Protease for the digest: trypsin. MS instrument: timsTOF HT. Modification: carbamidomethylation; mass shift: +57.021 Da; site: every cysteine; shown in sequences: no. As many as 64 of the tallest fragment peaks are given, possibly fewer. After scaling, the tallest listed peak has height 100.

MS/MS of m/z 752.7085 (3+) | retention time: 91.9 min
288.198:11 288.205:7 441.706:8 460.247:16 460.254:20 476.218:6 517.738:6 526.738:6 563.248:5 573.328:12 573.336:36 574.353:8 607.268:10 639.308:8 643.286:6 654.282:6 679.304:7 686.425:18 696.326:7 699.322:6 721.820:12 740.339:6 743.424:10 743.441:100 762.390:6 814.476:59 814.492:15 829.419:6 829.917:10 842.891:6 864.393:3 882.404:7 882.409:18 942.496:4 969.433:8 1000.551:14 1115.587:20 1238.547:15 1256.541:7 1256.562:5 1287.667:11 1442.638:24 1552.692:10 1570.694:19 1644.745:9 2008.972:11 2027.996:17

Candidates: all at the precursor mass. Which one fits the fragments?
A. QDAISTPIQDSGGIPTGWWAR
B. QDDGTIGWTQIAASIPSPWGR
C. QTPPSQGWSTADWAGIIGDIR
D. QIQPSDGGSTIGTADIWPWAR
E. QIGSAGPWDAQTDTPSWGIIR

It is C, QTPPSQGWSTADWAGIIGDIR. Compare the matched b and y ions: 0 for A, 0 for B, 16 for C, 0 for D and 1 for E.

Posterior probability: 0.99
Ion assignments: y2 288.205, y4 460.254, y5 573.336, b6 639.308, internal PSQGWS 643.286, b7-NH3 679.304, y6 686.425, b7 696.326, y7 743.441, y8 814.476, b8-H2O 864.393, b8 882.409, b9 969.433, y9 1000.551, y10 1115.587, b12-H2O 1238.547, b12 1256.562, y12 1287.667, b13 1442.638, b15-H2O 1552.692, b15 1570.694, y19-H2O 2008.972